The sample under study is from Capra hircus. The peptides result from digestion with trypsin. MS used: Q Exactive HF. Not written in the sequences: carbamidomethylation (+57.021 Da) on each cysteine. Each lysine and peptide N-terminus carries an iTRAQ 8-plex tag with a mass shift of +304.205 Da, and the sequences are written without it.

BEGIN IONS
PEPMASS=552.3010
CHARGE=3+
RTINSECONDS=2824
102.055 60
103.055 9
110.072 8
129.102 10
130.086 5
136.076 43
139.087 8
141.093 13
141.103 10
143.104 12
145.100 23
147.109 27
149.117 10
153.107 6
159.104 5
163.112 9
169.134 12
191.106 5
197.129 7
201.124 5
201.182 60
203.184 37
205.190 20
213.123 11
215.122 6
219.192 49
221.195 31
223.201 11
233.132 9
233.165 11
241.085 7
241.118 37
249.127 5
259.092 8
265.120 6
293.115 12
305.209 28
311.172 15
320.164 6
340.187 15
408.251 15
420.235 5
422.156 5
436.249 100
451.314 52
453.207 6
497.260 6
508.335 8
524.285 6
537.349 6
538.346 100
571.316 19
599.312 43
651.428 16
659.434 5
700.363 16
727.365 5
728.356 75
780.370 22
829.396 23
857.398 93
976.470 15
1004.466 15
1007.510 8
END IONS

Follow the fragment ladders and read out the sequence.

Precursor: m/z 552.3010; charge: 3+; neutral mass: 1653.881 Da.

Here is the y series, read from the C-terminus and starting from water plus a proton (19.018):
y1 451.314: +432.296 = K(+304.21)
y2 538.346: +87.032 = S
y3 651.428: +113.082 = L/I
Delta (MH+ - last y): 1003.46 = a gap, not read here

b series, N-terminal end first, starting from the mass of a proton (1.007):
b1 436.249: +435.242 = M with the terminal +304.21
b2 599.312: +163.063 = Y
b3 728.356: +129.044 = E
b4 857.398: +129.042 = E
b5 1004.466: +147.068 = F
MH+ - H2O - last b ion: 632.41 = a gap, not read here

We match the spectrum to MYEEFLSK, calculated mass 1653.890 Da. The mass differences alone cannot distinguish L from I.

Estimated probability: 0.99
Peak assignments: 102.055: imm(E), 136.076: imm(Y), 201.124: internal LS, 259.092: internal EE, 305.209: whole tag, 408.251: a1, 436.249: b1, 451.314: y1, 538.346: y2, 571.316: a2, 599.312: b2, 651.428: y3, 700.363: a3, 728.356: b3, 829.396: a4, 857.398: b4, 976.470: a5, 1004.466: b5